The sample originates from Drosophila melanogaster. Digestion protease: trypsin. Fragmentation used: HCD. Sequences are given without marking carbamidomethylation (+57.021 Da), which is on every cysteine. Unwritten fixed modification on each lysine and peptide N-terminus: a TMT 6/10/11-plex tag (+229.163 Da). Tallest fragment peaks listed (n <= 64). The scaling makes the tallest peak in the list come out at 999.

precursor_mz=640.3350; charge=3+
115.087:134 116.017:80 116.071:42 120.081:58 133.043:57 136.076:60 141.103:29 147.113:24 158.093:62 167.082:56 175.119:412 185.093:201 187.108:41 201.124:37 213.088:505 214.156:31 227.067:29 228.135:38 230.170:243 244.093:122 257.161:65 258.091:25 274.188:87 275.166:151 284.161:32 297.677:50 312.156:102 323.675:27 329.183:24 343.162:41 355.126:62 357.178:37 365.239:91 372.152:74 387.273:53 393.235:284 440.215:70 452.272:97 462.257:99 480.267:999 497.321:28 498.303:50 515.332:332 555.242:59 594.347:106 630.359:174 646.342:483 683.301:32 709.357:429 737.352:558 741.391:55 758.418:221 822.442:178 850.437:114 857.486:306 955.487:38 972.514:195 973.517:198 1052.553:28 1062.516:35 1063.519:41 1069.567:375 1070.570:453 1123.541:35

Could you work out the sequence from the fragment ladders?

In neutral form, the 3+ precursor at m/z 640.3350 has a mass of 1917.983 Da.

With water plus a proton (19.018) as the starting point, the y ladder from the C-terminus reads:
y1 175.119: +156.101 = R
y2 274.188: +99.069 = V
y3 387.273: +113.085 = L/I
y4 515.332: +128.059 = Q
y5 630.359: +115.027 = D
y6 758.418: +128.059 = Q
y7 857.486: +99.068 = V
y8 972.514: +115.028 = D
y9 1069.567: +97.053 = P
From the final y ion to the whole peptide (MH+): 849.42 = a gap, not read here

b ladder, read from the N-terminal end, beginning with a proton (1.007):
b1 393.235: +392.228 = Y with the terminal +229.16
b2 480.267: +87.032 = S
b4 737.352: +257.085 = a gap (could be C(+57.02) + P, or E + Q, in either order)
b5 850.437: +113.085 = L/I
b7 1062.516: +212.079 = a gap (could be D + P, in either order)

Reading, N- to C-terminus: YS<257.085>LPDVQDQLVR (unresolved stretches are given as masses). Read L as L or I.

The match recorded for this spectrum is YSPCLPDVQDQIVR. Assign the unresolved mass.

257.085 = PC[Carbamidomethyl] (calculated 257.083)
Total: 1917.982 Da calculated, 1917.983 Da from the precursor.

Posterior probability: 0.99
Peak labels: 133.043 (imm. C(cam)); 136.076 (imm. Y); 158.093 (y1-NH3); 167.082 (internal SP-H2O); 175.119 (y1); 185.093 (internal SP); 213.088 (internal PD); 228.135 (internal VQ); 230.170 (cleaved tag); 244.093 (internal QD); 257.161 (y2-NH3); 258.091 (internal PC); 274.188 (y2); 312.156 (internal PDV); 343.162 (internal DVQ); 357.178 (internal DQI); 365.239 (a1); 372.152 (internal QDQ); 387.273 (y3); 393.235 (b1); 440.215 (internal PDVQ); 452.272 (a2); 462.257 (b2-H2O); 480.267 (b2); 497.321 (y4-H2O); 498.303 (y4-NH3); 515.332 (y4); 555.242 (internal PDVQD); 630.359 (y5); 683.301 (internal PDVQDQ); 709.357 (a4); 737.352 (b4); 741.391 (y6-NH3); 758.418 (y6); 822.442 (a5); 850.437 (b5); 857.486 (y7); 955.487 (y8-NH3); 972.514 (y8); 973.517 (y8 isotope); 1062.516 (b7); 1063.519 (b7 isotope); 1069.567 (y9); 1070.570 (y9 isotope)